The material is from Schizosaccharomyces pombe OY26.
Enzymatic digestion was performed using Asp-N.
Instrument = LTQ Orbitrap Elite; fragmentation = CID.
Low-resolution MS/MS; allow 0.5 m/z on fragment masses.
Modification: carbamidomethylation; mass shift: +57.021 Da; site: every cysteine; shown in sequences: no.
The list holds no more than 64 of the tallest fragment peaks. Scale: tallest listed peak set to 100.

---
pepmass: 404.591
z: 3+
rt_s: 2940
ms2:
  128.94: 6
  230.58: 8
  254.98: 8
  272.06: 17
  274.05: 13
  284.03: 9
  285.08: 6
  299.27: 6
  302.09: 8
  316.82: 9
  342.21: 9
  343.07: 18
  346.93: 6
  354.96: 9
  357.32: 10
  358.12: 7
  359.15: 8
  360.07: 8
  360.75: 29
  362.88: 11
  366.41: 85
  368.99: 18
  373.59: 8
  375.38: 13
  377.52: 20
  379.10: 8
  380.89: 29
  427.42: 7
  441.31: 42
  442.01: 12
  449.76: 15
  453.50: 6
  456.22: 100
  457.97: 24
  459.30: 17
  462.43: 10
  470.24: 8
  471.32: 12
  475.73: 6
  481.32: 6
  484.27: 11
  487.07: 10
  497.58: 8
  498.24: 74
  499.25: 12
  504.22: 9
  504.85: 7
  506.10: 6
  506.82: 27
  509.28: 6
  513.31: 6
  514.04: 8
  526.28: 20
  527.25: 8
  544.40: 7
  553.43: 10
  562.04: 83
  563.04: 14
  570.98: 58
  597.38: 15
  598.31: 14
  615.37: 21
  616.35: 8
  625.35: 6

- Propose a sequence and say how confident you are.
  DRILVQRIKA
Estimated confidence: 99%
Close rivals: n/a

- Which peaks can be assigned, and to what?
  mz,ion
272.06,b2
366.41,y9+++
441.31,b7++
481.32,b4-NH3
498.24,b4
499.25,b4 13C
562.04,b9++
597.38,b5
615.37,y5
616.35,y5 13C

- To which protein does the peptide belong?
  10 kDa heat shock protein, mitochondrial (hsp10, O59804), residues 16 to 25.

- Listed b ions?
  b2, b4, b5, b7 and b9.

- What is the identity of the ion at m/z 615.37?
  The ion y5 gives the peak at m/z 615.37; it corresponds to the last 5 residues (QRIKA), charge 1+.